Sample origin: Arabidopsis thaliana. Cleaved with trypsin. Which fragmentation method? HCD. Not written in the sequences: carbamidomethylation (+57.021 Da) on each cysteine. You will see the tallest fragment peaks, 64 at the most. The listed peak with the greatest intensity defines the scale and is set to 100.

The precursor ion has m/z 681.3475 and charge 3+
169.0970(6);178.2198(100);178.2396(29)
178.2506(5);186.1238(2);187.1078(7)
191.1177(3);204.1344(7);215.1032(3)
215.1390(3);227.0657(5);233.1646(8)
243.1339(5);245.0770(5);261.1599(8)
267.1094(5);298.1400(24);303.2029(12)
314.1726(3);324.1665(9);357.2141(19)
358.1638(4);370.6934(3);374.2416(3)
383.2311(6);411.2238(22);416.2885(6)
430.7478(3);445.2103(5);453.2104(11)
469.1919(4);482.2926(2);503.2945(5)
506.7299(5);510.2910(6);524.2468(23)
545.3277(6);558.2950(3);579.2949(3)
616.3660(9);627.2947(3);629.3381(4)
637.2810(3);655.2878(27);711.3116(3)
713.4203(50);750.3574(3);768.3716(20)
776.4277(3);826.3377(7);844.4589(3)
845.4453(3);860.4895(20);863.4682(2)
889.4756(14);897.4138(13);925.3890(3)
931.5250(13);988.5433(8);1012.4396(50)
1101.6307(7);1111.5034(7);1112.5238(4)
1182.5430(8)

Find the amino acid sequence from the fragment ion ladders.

The precursor's neutral mass is 2041.021 Da, given m/z 681.3475 and charge 3+.

y fragments, read from the C-terminus, starting with one water and one proton (19.018):
y2 204.1344: +185.1166 = a gap, perhaps G + K
y3 303.2029: +99.0685 = V
y4 416.2885: +113.0856 = L/I
y5 545.3277: +129.0392 = E
y6 616.3660: +71.0383 = A
y7 713.4203: +97.0543 = P
y8 860.4895: +147.0692 = F
y9 931.5250: +71.0355 = A
MH+ exceeds the last y ion by 1110.50, corresponding to a gap, left open

b ladder from the N-terminus, baseline proton = 1.007:
b2 187.1078: +186.1005 = a gap, perhaps S + V
b3 324.1665: +137.0587 = H
b4 453.2104: +129.0439 = E
b5 524.2468: +71.0364 = A
b6 655.2878: +131.0410 = M
b7 768.3716: +113.0838 = L/I
b8 897.4138: +129.0422 = E
b9 1012.4396: +115.0258 = D
b10 1111.5034: +99.0638 = V
b11 1182.5430: +71.0396 = A

Putting the steps together: [gap 186.1005]HEAMLEDVAFPAELV[gap 185.1166]. This is not a full sequence. L stands for leucine or isoleucine, which have the same mass.

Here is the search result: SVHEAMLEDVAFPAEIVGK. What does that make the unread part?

186.1005 = SV (calculated 186.100)
185.1166 = GK (calculated 185.116)
Whole peptide: calculated 2041.019 Da, measured 2041.021.

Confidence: confident, 99%
Peak annotations:
169.0970	b2-H2O
186.1238	y2-H2O
187.1078	b2
204.1344	y2
215.1032	internal-DV
215.1390	internal-LE-CO
227.0657	internal-ED-H2O
243.1339	internal-LE
245.0770	internal-ED
267.1094	internal-HE
298.1400	internal-PAE
303.2029	y3
314.1726	internal-AEI
324.1665	b3
357.2141	y7^2
358.1638	internal-LED
411.2238	internal-PAEI
416.2885	y4
430.7478	y8^2
445.2103	internal-EAML
453.2104	b4
510.2910	internal-PAEIV
524.2468	b5
545.3277	y5
616.3660	y6
627.2947	a6
637.2810	b6-H2O
655.2878	b6
713.4203	y7
750.3574	b7-H2O
768.3716	b7
860.4895	y8
897.4138	b8
931.5250	y9
1012.4396	b9
1111.5034	b10
1182.5430	b11